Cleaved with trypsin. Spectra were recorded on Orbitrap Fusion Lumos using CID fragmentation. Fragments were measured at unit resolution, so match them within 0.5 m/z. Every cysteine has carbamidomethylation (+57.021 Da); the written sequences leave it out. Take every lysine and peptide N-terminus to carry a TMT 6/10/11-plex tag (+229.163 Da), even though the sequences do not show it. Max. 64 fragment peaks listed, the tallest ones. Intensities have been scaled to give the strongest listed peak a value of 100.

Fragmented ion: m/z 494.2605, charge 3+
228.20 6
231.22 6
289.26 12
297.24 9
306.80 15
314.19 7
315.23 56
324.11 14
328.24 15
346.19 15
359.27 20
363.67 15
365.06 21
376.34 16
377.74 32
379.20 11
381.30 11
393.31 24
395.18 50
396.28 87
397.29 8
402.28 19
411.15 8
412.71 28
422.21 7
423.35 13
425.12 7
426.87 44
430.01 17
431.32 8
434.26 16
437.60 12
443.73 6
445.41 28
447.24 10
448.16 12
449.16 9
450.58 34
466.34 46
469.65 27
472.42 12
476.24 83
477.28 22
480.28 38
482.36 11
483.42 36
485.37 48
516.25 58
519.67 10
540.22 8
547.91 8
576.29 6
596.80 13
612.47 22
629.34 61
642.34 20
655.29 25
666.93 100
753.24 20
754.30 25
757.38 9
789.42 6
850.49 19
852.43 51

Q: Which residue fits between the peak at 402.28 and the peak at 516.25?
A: The match is asparagine (N): gap 113.97, residue mass 114.04.

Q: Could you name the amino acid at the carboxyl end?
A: R, that is, arginine.

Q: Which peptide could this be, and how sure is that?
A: {"QDS[Phospho]LVINLNR": 0.99}

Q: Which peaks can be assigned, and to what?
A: y_2+ at 289.26, y_3+ at 402.28, y_4+ at 516.25, y_5+ at 629.34, y_5++ at 315.23, y_6++ at 365.06, b_4+ at 753.24, b_5+ at 852.43, b_5++ at 426.87, b_6++ at 483.42, b_7++ at 540.22, b_8++ at 596.80, b_4-H3PO4+ at 655.29, b_5-H3PO4++ at 377.74, b_6-H3PO4++ at 434.26, b_8-H3PO4++ at 547.91

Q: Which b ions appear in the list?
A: b4, b5, b6, b7 and b8.